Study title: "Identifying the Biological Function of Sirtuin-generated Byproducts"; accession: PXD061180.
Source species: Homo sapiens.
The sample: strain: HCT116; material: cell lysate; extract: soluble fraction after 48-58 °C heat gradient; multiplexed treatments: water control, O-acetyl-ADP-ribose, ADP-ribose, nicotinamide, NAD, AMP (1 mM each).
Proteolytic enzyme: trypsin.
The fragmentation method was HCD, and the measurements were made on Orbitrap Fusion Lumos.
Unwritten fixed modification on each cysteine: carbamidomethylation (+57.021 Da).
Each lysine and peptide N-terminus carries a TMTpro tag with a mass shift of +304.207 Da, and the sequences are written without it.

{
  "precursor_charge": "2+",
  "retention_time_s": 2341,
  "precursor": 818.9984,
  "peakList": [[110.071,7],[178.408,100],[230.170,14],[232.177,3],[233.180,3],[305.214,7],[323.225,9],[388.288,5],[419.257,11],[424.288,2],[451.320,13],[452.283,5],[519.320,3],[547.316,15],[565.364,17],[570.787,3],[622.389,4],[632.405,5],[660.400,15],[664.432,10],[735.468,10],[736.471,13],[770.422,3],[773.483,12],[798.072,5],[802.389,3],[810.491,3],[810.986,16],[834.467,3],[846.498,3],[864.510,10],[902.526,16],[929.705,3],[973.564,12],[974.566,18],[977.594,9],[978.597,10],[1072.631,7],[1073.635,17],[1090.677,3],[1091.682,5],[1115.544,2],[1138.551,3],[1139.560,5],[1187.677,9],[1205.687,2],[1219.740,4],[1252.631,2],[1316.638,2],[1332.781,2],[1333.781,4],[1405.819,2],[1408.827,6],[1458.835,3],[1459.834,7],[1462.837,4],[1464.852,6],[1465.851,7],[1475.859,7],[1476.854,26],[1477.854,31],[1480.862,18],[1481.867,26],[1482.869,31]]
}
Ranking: {"NQLLEAVNK": "99%"}
PTMs: only the fixed ones; Formula: C60[13C]14H127N15[15N]4O21; Intensity explained: 30%; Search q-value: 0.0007; From protein: Small kinetochore-associated protein (KNSTRN, Q9Y448); Protein's organism: Homo sapiens; Order not shown by the fragments: none
Identified fragments: 305.21 cleaved tag, 419.26 b1, 451.32 y1, 519.32 a2, 547.32 b2, 565.36 y2, 632.41 a3, 660.40 b3, 664.43 y3, 735.47 y4, 773.48 b4, 810.49 parent-NH3²⁺, 846.50 y5-H2O, 864.51 y5, 902.53 b5, 973.56 b6, 977.59 y6, 978.60 y6 13C, 1072.63 b7, 1090.68 y7